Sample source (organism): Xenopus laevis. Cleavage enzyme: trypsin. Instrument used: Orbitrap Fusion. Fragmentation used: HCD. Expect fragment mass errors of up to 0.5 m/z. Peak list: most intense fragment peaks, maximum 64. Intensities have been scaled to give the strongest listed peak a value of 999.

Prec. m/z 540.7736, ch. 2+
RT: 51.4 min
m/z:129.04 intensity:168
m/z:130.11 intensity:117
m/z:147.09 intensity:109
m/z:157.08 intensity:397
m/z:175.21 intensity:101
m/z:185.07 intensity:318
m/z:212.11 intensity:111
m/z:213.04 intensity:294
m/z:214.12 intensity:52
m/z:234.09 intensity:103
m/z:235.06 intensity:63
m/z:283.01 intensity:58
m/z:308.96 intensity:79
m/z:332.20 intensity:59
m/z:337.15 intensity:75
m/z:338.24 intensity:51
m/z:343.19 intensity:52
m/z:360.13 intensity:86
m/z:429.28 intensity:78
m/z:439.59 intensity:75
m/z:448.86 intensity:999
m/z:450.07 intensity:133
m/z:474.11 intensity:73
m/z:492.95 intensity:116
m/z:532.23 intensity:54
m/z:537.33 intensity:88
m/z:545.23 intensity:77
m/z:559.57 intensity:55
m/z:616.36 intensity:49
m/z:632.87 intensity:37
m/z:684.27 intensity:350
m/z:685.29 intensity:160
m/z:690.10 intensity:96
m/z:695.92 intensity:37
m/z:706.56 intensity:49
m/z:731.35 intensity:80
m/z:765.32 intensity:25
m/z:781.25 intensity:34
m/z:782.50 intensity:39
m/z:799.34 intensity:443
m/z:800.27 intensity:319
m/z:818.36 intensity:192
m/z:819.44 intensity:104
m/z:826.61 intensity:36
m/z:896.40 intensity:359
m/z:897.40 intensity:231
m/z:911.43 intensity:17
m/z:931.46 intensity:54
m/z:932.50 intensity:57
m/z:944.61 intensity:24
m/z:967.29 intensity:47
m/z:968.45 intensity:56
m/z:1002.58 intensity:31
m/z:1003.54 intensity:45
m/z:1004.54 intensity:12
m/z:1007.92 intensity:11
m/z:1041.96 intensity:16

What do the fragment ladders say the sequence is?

Neutral precursor mass: 1079.533 Da, from m/z 540.7736 at charge 2+.

y series from the C-terminal end, starting value H2O + H+ (19.018):
y1 147.09: +128.07 = K/Q
y2 234.09: +87.00 = S
y3 337.15: +103.06 = C
y5 537.33: +200.18 = maybe A + E, or C + P, or L/I + S, or T + V; order not shown
y6 684.27: +146.94 = F
y7 799.34: +115.07 = D
y8 896.40: +97.06 = P
y9 967.29: +70.89 = A
Beyond the last y ion, up to the whole peptide (MH+): 113.25 = L/I

Putting the steps together: LAPDF[200.18]CS(K/Q). This is not a full sequence. Each L may be isoleucine.

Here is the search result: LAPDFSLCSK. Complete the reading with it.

200.18 = SL (calculated 200.116)
Total: 1079.532 Da calculated, 1079.533 Da from the precursor.

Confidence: 99%
Annotation:
129.04,y1-H2O
147.09,y1
157.08,a2
185.07,b2
234.09,y2
337.15,y3
448.86,y8(2+)
537.33,y5
684.27,y6
685.29,y6+i
781.25,y7-H2O
799.34,y7
896.40,y8
897.40,y8+i
967.29,y9